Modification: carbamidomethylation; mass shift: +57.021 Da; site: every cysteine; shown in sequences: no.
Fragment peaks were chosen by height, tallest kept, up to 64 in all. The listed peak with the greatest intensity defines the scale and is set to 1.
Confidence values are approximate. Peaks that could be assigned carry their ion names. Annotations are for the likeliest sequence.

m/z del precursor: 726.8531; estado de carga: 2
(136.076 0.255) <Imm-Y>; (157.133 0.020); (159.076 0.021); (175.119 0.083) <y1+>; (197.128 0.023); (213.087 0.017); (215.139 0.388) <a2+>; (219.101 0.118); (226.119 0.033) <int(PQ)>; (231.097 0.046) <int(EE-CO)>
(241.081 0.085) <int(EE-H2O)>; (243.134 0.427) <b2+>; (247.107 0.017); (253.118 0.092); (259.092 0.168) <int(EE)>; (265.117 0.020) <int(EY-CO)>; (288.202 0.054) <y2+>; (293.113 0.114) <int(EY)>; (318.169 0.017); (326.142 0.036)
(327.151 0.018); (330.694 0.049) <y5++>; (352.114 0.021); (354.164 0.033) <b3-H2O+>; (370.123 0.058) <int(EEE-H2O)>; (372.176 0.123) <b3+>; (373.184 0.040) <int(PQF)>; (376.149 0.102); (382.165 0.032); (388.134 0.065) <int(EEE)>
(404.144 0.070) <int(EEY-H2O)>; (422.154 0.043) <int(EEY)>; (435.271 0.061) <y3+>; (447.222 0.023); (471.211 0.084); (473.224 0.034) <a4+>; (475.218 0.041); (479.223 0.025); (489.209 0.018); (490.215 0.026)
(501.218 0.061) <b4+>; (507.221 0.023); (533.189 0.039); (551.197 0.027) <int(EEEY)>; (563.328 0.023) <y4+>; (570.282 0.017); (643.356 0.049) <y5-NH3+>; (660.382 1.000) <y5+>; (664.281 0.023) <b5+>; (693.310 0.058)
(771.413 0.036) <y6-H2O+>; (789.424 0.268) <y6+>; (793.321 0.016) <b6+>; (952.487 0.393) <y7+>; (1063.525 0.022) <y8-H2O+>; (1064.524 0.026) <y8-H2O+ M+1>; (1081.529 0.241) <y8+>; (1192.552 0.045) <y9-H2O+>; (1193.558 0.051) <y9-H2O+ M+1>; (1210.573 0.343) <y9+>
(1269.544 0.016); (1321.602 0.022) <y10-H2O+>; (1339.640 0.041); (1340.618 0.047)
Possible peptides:
1. LEEEYEPQFLR | 0.99
Mods: none
Chemical formula: C66H97N15O22
Source protein: Syncoilin (SYNC, Q9H7C4)
Taxon: Homo sapiens

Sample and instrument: Organism: Homo sapiens. These are HCD spectra.